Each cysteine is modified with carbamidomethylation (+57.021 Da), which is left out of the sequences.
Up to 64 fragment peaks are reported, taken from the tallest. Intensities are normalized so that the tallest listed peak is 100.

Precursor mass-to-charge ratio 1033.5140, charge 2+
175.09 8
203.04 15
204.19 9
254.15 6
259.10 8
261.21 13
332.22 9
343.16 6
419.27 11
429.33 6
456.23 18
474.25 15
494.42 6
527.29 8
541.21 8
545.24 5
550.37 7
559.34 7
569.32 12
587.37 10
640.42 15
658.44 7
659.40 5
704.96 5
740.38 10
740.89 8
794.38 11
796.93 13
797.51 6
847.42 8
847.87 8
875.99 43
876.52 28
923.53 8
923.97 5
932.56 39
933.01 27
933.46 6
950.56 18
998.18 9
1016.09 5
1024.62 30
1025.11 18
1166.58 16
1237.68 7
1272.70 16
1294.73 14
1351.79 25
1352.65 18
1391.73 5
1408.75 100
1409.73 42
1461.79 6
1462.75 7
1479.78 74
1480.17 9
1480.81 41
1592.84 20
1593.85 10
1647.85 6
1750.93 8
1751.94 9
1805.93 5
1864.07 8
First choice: AMIGTLAGGGASERPFMSAGGK (99%)
Chemical formula: C87H144N26O28S2
Mass error: +2.4 ppm
Explained intensity: 74%
Backbone bonds with an ion: 17 of 21
Source protein: Large ribosomal subunit protein uL2 (rpl2, A9A141)
Species: Nitrosopumilus maritimus
Measured neutral mass: 2065.013 Da
Order taken from the database: S12-E13, P15-F16, G21-K22
Assignments:
1408.75  y15
1479.78  y16
875.99  y19(2+)
1409.73  y15 iso1
932.56  y20(2+) or y9-H2O
1024.62  precursor-H2O(2+)
1351.79  y14 or b15-H2O
1592.84  y17
456.23  b5-H2O
950.56  y9
1272.70  b14
1166.58  y11
474.25  b5
203.04  b2
640.42  b7-H2O
1294.73  y13
796.93  y17(2+)
261.21  y3
569.32  b6-H2O
419.27  y5
794.38  y8
1593.85  y17 iso1
740.38  y16(2+)
587.37  b6
332.22  y4
204.19  y2
998.18  y21(2+)
1751.94  y19 iso1
847.42  y18(2+)
175.09  a2
1750.93  y19
1864.07  y20
550.37  y6
658.44  b7
559.34  a6
1462.75  y16-NH3
1237.68  y12
1647.85  b17
1461.79  y16-H2O
1805.93  b19
1391.73  y15-NH3
704.96  y15(2+)

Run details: Sample organism: Nitrosopumilus maritimus SCM1. Conditions of this sample: strain: SCM1; material: whole cells; medium: trace metal clean medium with 1 mM ammonia. The digesting enzyme was trypsin. Spectrometer: Orbitrap Fusion. Low-resolution MS/MS; allow 0.5 m/z on fragment masses.